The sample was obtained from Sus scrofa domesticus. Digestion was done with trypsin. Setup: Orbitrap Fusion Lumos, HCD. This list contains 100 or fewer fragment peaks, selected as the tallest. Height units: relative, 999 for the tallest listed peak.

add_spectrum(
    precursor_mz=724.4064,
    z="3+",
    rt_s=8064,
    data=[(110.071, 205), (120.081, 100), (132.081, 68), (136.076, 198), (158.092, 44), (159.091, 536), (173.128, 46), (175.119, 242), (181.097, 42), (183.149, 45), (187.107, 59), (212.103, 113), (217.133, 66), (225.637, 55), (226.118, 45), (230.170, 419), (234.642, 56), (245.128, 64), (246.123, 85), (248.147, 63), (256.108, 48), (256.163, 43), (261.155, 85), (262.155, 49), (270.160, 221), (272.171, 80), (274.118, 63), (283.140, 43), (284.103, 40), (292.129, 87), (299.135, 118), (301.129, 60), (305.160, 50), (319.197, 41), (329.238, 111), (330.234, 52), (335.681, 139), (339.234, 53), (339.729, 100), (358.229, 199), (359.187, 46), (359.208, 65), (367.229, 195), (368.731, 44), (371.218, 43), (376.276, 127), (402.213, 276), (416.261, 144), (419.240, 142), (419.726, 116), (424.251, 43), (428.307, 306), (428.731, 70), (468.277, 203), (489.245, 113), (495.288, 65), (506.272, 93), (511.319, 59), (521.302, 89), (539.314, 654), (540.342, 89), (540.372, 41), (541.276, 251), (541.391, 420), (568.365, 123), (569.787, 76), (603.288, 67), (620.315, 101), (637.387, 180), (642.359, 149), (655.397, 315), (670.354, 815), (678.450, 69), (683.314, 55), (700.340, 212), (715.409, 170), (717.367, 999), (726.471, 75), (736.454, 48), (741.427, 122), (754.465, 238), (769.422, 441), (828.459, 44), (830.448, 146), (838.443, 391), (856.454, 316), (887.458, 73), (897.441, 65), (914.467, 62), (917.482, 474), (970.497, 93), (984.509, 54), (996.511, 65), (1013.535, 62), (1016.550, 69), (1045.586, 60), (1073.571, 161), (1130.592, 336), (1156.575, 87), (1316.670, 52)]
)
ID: (tmt)-GAPISVYQIVVEEERPR
Posterior probability: 0.55
Could also be: (tmt)-GAPISVYQVIVEEERPR (0.45)
Another sequence also explains some of the peaks.
Labelled peaks for the leading candidate: 230.170: tag ion | 655.397: b5 | 175.119: y1 | 754.465: b6 | 358.229: b2 | 136.076: Imm-Y | 637.387: b5-H2O | 568.365: b4 | 272.171: y2 | 726.471: a6 | 897.441: y7-NH3 | 996.511: y8-NH3 | 914.467: y7 | 1013.535: y8 | 1045.586: b8 | 330.234: a2 | 736.454: b6-H2O | 158.092: y1-NH3 | 540.372: a4